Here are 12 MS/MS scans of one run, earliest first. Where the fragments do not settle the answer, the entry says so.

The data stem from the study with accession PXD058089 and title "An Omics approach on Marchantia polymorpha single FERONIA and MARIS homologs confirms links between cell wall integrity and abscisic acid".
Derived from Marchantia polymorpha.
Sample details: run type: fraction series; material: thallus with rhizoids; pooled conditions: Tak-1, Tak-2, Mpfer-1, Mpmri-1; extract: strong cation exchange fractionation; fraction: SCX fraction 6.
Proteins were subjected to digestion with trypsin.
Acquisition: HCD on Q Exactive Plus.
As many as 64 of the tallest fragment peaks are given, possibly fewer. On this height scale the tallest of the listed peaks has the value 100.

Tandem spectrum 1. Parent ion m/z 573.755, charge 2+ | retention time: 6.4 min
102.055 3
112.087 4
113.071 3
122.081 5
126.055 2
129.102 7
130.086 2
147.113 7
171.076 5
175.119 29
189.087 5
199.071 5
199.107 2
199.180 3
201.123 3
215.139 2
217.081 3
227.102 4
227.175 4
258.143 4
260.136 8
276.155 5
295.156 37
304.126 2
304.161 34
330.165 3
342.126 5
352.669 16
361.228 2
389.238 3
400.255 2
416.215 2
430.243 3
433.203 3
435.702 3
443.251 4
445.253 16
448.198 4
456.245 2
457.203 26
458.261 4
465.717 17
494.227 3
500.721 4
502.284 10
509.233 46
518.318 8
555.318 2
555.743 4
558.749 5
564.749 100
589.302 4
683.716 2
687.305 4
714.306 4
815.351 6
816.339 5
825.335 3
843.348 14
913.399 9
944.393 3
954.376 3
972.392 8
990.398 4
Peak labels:
- y1, 175.119
- y2, 304.161
- y3, 433.203
- y4, 589.302
- y4++, 295.156
- y5++, 352.669
- y7++, 465.717
- y8++, 509.233
- b2, 217.081
- b6, 714.306
- b7, 843.348
- b8, 972.392
- y5-NH3, 687.305
- y7-NH3, 913.399
- y7-NH3++, 457.203
- y8-NH3++, 500.721
- b2-H2O, 199.071
- b7-H2O, 825.335
- b8-H2O, 954.376
- a1, 102.055
- a2, 189.087
- a7, 815.351
- a8, 944.393
- parent-H2O++, 564.749
- int(PE-CO), 199.107
- int(PE), 227.102
- imm(R-NH3), 112.087
Best hit: ESPEDREER (confidence 0.98)
Calculated monoisotopic mass: 1145.4949 Da; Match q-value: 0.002; Precursor neutral mass: 1145.495 Da

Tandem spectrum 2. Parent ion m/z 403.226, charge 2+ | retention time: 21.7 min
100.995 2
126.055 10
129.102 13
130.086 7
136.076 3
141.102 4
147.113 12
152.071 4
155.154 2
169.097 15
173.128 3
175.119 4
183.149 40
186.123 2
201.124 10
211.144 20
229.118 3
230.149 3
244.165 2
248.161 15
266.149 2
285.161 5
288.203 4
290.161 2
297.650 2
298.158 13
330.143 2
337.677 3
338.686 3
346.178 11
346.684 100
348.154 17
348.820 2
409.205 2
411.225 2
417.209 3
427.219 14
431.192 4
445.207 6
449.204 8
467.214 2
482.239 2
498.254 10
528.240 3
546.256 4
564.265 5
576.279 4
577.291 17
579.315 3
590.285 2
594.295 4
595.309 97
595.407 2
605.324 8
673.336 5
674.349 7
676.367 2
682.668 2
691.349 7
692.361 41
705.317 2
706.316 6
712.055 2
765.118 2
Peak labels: no ion series assigned
Best hit: no confident match
Precursor neutral mass: 804.437 Da

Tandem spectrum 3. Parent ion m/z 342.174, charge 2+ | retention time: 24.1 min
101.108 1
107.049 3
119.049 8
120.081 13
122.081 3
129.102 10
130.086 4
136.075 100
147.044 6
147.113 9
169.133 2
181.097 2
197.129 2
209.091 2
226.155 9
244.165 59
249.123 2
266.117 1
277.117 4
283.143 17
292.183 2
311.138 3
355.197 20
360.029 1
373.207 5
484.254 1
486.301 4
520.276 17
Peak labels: no ion series assigned
Best hit: none found
Precursor neutral mass: 682.333 Da

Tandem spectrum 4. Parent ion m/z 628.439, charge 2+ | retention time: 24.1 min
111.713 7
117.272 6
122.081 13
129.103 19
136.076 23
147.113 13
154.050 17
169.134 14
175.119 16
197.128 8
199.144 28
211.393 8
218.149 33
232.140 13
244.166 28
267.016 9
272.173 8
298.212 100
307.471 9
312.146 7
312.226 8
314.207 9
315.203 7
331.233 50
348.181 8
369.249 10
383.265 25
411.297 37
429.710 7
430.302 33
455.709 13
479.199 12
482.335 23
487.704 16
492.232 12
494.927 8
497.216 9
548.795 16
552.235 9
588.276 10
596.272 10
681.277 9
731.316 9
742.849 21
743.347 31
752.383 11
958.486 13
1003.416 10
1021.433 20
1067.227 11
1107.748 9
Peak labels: no ion series assigned
Best hit: no confident match
Precursor neutral mass: 1254.863 Da

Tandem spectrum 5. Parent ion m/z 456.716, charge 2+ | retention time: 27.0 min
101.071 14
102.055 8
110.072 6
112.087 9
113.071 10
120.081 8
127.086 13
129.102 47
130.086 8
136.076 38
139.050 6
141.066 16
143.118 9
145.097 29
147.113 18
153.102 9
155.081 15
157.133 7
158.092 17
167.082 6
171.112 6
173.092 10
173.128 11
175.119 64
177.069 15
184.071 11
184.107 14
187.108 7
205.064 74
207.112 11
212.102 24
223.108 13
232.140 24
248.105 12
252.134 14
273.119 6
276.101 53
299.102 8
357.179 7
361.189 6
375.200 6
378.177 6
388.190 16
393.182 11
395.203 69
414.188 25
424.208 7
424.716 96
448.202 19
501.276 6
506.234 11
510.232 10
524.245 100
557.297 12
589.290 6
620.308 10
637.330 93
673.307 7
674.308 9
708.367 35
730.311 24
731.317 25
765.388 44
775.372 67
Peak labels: no ion series assigned
Best hit: unassigned
Precursor neutral mass: 911.417 Da

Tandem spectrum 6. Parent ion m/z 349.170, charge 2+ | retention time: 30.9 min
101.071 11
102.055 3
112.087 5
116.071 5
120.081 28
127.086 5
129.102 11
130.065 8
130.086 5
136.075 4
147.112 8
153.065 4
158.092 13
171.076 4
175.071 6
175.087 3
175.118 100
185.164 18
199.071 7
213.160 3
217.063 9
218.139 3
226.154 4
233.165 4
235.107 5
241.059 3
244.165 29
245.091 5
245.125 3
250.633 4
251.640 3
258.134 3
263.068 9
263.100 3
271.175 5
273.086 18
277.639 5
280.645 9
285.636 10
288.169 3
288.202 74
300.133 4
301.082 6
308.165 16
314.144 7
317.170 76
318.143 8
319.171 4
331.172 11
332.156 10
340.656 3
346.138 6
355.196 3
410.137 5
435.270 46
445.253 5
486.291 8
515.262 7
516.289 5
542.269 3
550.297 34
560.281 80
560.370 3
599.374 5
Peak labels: no ion series assigned
Best hit: unassigned
Precursor neutral mass: 696.325 Da

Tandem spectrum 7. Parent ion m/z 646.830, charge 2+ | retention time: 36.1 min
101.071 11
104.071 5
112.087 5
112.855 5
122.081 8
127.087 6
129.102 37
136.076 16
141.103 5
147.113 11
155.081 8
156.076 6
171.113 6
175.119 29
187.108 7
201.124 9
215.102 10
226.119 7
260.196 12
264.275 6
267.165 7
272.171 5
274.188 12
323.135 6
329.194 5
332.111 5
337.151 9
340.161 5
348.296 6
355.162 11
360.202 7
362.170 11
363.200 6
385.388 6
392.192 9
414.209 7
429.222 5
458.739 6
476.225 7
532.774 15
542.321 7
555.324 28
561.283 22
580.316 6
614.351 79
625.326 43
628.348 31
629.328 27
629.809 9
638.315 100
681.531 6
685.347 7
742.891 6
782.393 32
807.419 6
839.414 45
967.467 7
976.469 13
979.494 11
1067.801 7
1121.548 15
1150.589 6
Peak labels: no ion series assigned
Best hit: no peptide assigned
Precursor neutral mass: 1291.645 Da

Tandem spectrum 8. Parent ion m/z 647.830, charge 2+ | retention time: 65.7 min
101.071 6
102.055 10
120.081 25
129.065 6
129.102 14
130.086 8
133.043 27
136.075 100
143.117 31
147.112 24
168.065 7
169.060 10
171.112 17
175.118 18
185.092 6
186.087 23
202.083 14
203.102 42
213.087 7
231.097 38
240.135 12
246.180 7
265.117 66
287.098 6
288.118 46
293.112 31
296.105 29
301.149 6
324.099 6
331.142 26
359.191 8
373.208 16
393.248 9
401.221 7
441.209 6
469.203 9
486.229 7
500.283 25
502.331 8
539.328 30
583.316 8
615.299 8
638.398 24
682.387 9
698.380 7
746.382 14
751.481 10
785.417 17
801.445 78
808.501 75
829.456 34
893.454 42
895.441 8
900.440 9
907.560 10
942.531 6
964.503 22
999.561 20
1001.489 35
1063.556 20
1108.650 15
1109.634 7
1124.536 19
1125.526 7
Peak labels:
- y1, 175.118
- y4, 500.283
- y6, 746.382
- y7, 893.454
- y9, 1063.556
- b2, 231.097
- b3, 288.118
- y5-CH4SO, 583.316
- y6-CH4SO, 682.387
- y7-CH4SO, 829.456
- y9-CH4SO, 999.561
- b2-H2O, 213.087
- a2, 203.102
- imm(E), 102.055
- imm(F), 120.081
Best hit: TEGIFVM[Oxidation]PVER with an M+1 precursor (confidence 0.85) / something unlisted (confidence 0.15)
Calculated monoisotopic mass: 1292.6435 Da; Precursor neutral mass: 1293.645 Da (M+1 peak)
Apparently also in the isolation window: YETDSGTFFVK [z=2] - y1 147.112, y2 246.180, b2 293.112, y3 393.248, y6 698.380, y7 785.417, y8 900.440, y9 1001.489

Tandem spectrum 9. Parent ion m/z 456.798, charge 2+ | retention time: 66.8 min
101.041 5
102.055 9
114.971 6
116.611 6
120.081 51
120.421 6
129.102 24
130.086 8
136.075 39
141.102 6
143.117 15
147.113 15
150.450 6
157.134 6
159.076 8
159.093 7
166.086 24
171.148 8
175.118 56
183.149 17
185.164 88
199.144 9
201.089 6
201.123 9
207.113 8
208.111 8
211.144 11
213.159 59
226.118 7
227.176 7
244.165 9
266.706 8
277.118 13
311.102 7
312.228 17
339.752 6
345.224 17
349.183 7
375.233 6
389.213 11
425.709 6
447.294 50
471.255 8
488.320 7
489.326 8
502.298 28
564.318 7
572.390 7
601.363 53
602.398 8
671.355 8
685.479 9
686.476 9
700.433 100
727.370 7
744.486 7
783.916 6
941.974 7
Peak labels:
- y1, 175.118
- y3, 389.213
- y4, 502.298
- y5, 601.363
- y6, 700.433
- b2, 213.159
- b3, 312.228
- a2, 185.164
- int(VV-CO), 171.148
- int(VV), 199.144
Best hit: VIVVLVDR (confidence 0.85) / something unlisted (confidence 0.15)
Calculated monoisotopic mass: 911.5804 Da; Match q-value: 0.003; Protein: S1 motif domain-containing protein (AXG93_4080s1040, A0A176VUZ3); Species: Marchantia polymorpha; Precursor neutral mass: 911.581 Da

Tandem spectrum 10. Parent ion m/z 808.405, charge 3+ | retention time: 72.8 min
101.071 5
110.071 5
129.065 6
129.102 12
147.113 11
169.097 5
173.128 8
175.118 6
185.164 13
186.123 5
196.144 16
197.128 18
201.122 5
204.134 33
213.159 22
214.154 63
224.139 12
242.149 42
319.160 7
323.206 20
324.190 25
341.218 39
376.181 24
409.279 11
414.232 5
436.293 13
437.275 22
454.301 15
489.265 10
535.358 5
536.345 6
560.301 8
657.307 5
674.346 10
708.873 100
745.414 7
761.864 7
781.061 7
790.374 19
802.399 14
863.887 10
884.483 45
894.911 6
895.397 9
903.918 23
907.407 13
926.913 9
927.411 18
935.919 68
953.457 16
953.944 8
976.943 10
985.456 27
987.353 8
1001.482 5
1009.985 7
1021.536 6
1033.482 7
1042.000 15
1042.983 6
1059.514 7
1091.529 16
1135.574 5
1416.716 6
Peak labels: no ion series assigned
Best hit: no peptide assigned
Precursor neutral mass: 2422.193 Da

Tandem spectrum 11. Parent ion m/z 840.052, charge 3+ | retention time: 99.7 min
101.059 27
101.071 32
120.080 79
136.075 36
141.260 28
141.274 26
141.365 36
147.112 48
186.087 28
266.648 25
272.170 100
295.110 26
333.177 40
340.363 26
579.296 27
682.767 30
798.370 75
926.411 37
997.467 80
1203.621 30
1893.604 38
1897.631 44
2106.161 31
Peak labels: no ion series assigned
Best hit: none found
Precursor neutral mass: 2517.134 Da

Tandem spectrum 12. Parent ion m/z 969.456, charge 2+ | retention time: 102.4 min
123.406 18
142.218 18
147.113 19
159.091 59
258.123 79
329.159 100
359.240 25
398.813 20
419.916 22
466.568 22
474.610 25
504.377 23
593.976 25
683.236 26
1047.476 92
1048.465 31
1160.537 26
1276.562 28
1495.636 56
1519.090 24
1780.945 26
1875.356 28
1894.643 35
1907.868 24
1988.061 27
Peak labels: no ion series assigned
Best hit: unknown
Precursor neutral mass: 1936.897 Da